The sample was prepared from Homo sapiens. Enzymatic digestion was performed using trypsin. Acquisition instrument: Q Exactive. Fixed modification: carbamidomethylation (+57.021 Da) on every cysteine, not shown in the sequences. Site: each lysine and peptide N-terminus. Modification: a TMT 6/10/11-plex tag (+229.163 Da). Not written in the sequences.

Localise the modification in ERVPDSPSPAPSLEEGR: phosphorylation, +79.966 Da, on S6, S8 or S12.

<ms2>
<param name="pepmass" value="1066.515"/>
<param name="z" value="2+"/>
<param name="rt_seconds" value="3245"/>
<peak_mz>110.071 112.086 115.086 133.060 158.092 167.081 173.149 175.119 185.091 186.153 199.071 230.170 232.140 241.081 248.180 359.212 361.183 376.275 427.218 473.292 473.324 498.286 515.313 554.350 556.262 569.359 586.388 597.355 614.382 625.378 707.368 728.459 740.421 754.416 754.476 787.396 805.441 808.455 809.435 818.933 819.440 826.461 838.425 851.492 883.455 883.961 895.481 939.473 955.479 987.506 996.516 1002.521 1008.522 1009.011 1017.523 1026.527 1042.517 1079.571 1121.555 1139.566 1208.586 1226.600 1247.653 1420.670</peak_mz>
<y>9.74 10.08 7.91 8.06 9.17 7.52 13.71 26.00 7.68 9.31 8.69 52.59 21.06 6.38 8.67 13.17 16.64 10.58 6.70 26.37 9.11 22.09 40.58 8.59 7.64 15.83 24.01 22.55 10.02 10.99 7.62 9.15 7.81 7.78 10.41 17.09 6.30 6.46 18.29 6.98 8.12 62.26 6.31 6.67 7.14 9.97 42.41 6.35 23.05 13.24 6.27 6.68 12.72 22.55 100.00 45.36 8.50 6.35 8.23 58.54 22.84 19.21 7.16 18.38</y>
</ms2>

The peptide is ERVPDS(ph)PSPAPSLEEGR, with the modification on S6. There is a fit between y10 at 1042.517 and y11 at 1139.566 and S6, and none between y10 at 1042.517 and y11 at 1139.566 and S8. With the modification on S6 there is a fit to y7 at 787.396, y9 at 955.479 and y11 at 1139.566; with it on S12 there is not.

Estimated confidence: very high
Assigned peaks:
175.119 y1
232.140 y2
361.183 y3
787.396 y7
955.479 y9
1042.517 y10
1139.566 y11
359.212 b1
515.313 b2
614.382 b3
826.461 b5
158.092 y1-NH3
1121.555 y11-H2O
1208.586 y12-H3PO4
1420.670 y14-H3PO4
838.425 y16-H3PO4^2
498.286 b2-NH3
597.355 b3-NH3
808.455 b5-H2O
809.435 b5-NH3
895.481 b6-H3PO4
1079.571 b8-H3PO4
1247.653 b10-H3PO4
586.388 a3
1017.523 precursor-H3PO4^2
167.081 int. PS-H2O
185.091 int. PS
427.218 int. PSLE
556.262 int. PSLEE
112.086 imm. R-NH3
230.170 intact tag